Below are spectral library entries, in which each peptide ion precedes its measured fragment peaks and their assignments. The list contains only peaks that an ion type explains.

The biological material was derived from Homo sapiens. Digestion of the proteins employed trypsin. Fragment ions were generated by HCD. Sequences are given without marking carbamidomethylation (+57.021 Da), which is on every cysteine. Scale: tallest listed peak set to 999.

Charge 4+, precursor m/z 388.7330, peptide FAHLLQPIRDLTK
[248.160,96] = y2
[249.160,79] = y6 3+
[281.508,67] = y7 3+
[322.186,168] = internal AHL
[356.171,441] = b3
[361.244,93] = y3
[373.231,40] = y6 2+
[413.247,29] = y7-NH3 2+
[421.758,999] = y7 2+
[435.270,26] = internal AHLL
[441.261,121] = a4
[445.270,207] = y11 3+
[468.948,135] = y12 3+
[469.254,325] = b4
[476.786,142] = y8-H2O 2+
[477.275,247] = y8-NH3 2+
[482.271,156] = internal PIRD
[542.329,29] = y9 2+
[542.831,39] = y9 2+ M+1
[554.345,76] = a5
[582.340,177] = b5
[590.360,100] = y10-NH3 2+
[595.354,92] = internal PIRDL
[598.870,130] = y10 2+
[632.369,66] = y5
[696.406,144] = internal PIRDLT
[745.455,97] = y6
[842.510,186] = y7
[953.541,70] = y8-NH3
Match confidence: secure, 99%

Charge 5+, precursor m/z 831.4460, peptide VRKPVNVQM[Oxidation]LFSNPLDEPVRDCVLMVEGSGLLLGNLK
[102.056,78] = immonium E
[104.053,387] = immonium M
[120.081,136] = b2-NH3 2+
[129.103,90] = y1-H2O
[130.087,57] = y1-NH3
[147.113,113] = y1
[201.124,72] = internal LD-CO
[203.122,90] = internal MV-CO
[229.119,142] = internal LD
[231.117,81] = internal MV
[260.198,95] = y2
[285.156,90] = internal LGN
[286.141,72] = internal VEG
[311.173,55] = internal PVN
[326.172,71] = internal PLD
[360.161,61] = internal MVE
[374.240,119] = y3
[398.242,52] = internal LLGN
[431.262,757] = y4
[534.805,67] = b9 2+
[544.346,563] = y5
[591.347,176] = b10 2+
[657.430,564] = y6
[664.878,223] = b11 2+
[708.394,108] = b12 2+
[727.359,66] = internal PVRDCV
[756.410,120] = b13-H2O 2+
[765.417,800] = b13 2+
[770.516,229] = y7
[793.505,50] = b7
[827.536,459] = y8
[870.487,91] = b15 2+
[871.112,458] = b22 3+
[904.132,643] = b23 3+
[914.570,282] = y9
[927.998,178] = b16 2+
[941.827,619] = b24 3+
[953.578,66] = y10-H2O
[954.569,55] = y10-NH3
[971.589,999] = y10
[985.512,152] = b25 3+
[992.523,182] = b17 2+
[1068.605,53] = b9
[1082.622,141] = y11-H2O
[1100.632,592] = y11
[1181.693,66] = b10
[1199.710,201] = y12
[1207.627,56] = y22 2+
[1260.661,102] = b34 3+
[1328.748,53] = b11
[1330.755,89] = y13
[1347.193,50] = b23-NH3 2+
[1355.697,317] = b23 2+
[1412.236,374] = b24 2+
[1477.760,147] = b25 2+
Match confidence: secure, 99%